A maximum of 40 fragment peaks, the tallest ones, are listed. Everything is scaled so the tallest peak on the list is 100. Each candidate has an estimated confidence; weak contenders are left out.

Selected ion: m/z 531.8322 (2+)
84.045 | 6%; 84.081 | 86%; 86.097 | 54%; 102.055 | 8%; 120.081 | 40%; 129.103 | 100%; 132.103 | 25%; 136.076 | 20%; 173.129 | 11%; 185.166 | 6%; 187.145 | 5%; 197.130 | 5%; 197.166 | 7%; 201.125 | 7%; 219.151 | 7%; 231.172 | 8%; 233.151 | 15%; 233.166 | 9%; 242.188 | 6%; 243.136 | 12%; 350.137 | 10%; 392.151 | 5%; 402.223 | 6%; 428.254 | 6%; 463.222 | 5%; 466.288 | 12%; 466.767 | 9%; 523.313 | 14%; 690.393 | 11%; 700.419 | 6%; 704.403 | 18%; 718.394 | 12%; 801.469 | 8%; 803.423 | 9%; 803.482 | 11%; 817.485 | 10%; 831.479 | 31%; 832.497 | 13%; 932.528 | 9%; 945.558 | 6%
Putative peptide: KLADYLKVL
ID confidence: confident
Modified residues: none; Formula: C51H87N11O13; Matched intensity: 41%; Backbone bonds with an ion: 5 of 8; Protein: RUN and FYVE domain-containing protein 1 (RUFY1, Q96T51); Protein positions: 219-227; Species: Homo sapiens; Order taken from the database: K1-L2, A3-D4, Y5-L6
Ion assignments:
ion	m/z
K-17 immonium	84.081
L/I immonium	86.097
y1	132.103
Y immonium	136.076
y2	231.172
b2	242.188
internal ADY	350.137
b4	428.254
internal LADY	463.222
b8^2	466.288
b6	704.403
b7	832.497
Further peaks fit a co-eluting peptide: FVDRSLLTL, 2+, precursor 532.31. Ions: y2 233.151, b6 718.394, y7 817.485, b7 831.479, b8 932.528

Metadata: This one is from Homo sapiens. Sample details: run type: fraction series; strain: SK-N-MC expressing HLA-A*02:01; material: cells; health: Ewing sarcoma; treatment: interferon gamma; dose: 100 IU/mL; time: 24 h; extract: HLA class I peptides (bb7.2 immunoprecipitation); fraction: 8. No protease was used to prepare these peptides. Fragmentation by HCD; spectra measured on Orbitrap Fusion.